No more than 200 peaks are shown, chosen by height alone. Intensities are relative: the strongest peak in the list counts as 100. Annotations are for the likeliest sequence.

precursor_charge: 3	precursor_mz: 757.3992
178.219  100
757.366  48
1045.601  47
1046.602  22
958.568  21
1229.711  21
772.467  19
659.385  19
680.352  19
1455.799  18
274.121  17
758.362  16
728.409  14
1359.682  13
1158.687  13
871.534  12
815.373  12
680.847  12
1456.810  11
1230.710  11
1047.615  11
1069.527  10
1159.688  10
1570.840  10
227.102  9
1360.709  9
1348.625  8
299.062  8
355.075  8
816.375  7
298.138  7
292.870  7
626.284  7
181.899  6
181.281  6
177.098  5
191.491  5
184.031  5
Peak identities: 227.102 -> int(PE); 274.121 -> b2; 298.138 -> int(PEA); 659.385 -> y4; 728.409 -> y12^2+; 772.467 -> y5; 815.373 -> b7; 816.375 -> b7 13C; 871.534 -> y6; 958.568 -> y7; 1045.601 -> y8; 1046.602 -> y8 13C; 1047.615 -> y8 13C2; 1158.687 -> y9; 1159.688 -> y9 13C; 1229.711 -> y10; 1230.710 -> y10 13C; 1455.799 -> y12; 1456.810 -> y12 13C
Assignment: LC[Carbamidomethyl]EQGINPEALSSVIK[GG]ELR - secure, 99%
Formula: C96H164N28O33S
Monoisotopic mass: 2269.1736 Da
Precursor mass error: +0.9 ppm
Matched intensity: 50%
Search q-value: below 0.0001
Protein: Mitotic-spindle organizing protein 1 (MZT1, Q08AG7)
Protein positions: 50-68
Measured neutral mass: 2269.176 Da

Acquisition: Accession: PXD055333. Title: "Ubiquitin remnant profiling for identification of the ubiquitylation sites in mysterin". This one is from Homo sapiens. The sample was digested using trypsin. How were the spectra acquired? On Orbitrap Fusion Lumos, using HCD.